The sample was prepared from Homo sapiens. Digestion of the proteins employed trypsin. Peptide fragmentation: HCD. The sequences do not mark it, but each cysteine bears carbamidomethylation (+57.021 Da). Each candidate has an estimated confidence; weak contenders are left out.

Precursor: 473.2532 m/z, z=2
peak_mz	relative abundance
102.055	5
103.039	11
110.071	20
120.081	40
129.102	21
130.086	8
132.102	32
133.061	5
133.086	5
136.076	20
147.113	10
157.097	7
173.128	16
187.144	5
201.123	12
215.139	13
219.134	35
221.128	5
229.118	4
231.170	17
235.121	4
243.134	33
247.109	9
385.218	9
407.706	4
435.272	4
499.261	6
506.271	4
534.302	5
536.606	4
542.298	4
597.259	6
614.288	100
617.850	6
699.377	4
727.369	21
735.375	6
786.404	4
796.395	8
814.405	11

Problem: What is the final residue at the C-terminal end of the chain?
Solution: Leucine or isoleucine (L/I)

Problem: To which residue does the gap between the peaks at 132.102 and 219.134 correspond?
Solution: The peaks are 87.032 apart, matching serine (S) with residue mass 87.032.

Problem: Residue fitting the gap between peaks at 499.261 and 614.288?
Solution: gap=115.027; residue=aspartate (D); residue mass=115.027

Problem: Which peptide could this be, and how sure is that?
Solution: RLDNDISL
Probability correct: 0.98

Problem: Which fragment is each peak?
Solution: 132.10 (y1) | 201.12 (y2-H2O) | 219.13 (y2) | 229.12 (int(LD)) | 385.22 (b3) | 407.71 (b7^2) | 499.26 (b4) | 597.26 (b5-NH3) | 614.29 (b5) | 699.38 (a6) | 727.37 (b6) | 786.40 (a7) | 796.40 (b7-H2O) | 814.41 (b7)

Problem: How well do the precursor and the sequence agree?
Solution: Referenced to the computed m/z of 473.2536, the error is -0.9 ppm.

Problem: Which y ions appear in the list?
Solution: y1 and y2.